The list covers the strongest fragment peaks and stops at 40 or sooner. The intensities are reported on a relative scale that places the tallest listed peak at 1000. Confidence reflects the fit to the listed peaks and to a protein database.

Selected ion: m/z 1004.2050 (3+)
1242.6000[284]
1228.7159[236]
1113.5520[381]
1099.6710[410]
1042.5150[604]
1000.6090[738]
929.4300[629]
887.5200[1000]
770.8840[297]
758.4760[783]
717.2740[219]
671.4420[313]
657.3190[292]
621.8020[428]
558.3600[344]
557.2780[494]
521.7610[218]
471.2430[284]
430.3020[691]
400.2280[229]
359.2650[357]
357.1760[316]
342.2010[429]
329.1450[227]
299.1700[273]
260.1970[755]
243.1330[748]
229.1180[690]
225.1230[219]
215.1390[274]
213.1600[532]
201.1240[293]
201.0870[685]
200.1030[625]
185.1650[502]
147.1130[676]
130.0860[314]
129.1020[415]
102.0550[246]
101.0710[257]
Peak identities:
147.1130	y1
260.1970	y2
359.2650	y3
430.3020	y4
558.3600	y5
671.4420	y6
758.4760	y7
887.5200	y8
1000.6090	y9
1099.6710	y10
1228.7159	y11
213.1600	b2
929.4300	b10
1042.5150	b11
1113.5520	b12
1242.6000	b13
129.1020	y1-H2O
130.0860	y1-NH3
185.1650	a2
200.1030	int. AQ
201.0870	int. AE
201.1240	int. SL
215.1390	int. EL-CO
225.1230	int. EL-H2O
229.1180	int. DI
243.1330	int. EL
299.1700	int. AQV
329.1450	int. EAQ
342.2010	int. VEL
357.1760	int. QDI
471.2430	int. VELE
101.0710	immonium Q
102.0550	immonium E
Ranked matches:
- IVSGGGSQQDIAEAQVELEVLESLQAVLK (99%)
Chemical formula: C130H220N34O47; Precursor error: +2.0 ppm; Matched intensity: 88%; Protein: ATP synthase subunit delta, mitochondrial (des, P56525); Location: 137-165; Species: Neurospora crassa; Order not shown by the fragments: I1-V2, S3-D10, A14-L18

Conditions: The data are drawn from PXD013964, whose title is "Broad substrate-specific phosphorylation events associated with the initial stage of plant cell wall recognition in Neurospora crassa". Sample organism: Neurospora crassa. Recorded for this sample: strain: FGSC 2489; genotype: wild type; medium: Vogel's salts, pre-grown on 2% sucrose; treatment: glucomannodextrins; dose: 2 mM; time: 2 minute. Proteolytic enzyme: trypsin. MS/MS acquired on Q Exactive.